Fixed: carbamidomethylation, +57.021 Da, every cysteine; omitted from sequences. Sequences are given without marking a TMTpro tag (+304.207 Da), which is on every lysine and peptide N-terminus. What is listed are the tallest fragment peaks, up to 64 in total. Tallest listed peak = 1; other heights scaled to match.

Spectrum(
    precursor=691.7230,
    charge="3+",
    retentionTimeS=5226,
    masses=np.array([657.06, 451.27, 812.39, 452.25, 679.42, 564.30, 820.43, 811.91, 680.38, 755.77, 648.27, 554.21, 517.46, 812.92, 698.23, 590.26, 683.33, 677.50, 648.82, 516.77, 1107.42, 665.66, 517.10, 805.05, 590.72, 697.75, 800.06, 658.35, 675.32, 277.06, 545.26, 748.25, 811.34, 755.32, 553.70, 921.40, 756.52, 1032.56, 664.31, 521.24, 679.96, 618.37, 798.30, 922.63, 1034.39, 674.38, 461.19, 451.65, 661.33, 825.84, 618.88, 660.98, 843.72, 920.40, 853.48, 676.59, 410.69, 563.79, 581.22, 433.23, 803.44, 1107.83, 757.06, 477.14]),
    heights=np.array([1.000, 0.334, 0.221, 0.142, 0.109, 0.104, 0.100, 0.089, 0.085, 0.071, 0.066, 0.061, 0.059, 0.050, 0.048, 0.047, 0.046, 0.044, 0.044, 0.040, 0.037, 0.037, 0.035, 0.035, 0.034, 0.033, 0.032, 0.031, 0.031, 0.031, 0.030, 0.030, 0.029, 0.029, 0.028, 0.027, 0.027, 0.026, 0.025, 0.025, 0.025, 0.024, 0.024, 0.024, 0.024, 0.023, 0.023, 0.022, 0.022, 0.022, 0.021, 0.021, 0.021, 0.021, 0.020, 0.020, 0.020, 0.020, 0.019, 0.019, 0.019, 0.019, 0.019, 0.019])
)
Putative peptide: RVFADFEQPDLK (0.65) / QLNDSGLFDVDIK as its M+1 isotope (0.15)
Different peptides fit this precursor.
Ions assigned (top candidate): y1 451.27, b1 461.19, y6 2+ 517.46, y2 564.30, y8 2+ 648.27, y3-H2O 661.33, y3 679.42, b10 2+ 755.32, b11 2+ 812.39

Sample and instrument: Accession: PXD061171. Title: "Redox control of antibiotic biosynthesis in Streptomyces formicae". Taxonomy: Streptomyces formicae. Conditions of this sample: material: whole-cell biomass; medium: SFM agar; time: 5 days growth. Protein cleavage by trypsin. Spectra were acquired by CID fragmentation; the instrument was Orbitrap Eclipse. The fragment scans are low resolution (about ±0.5 m/z).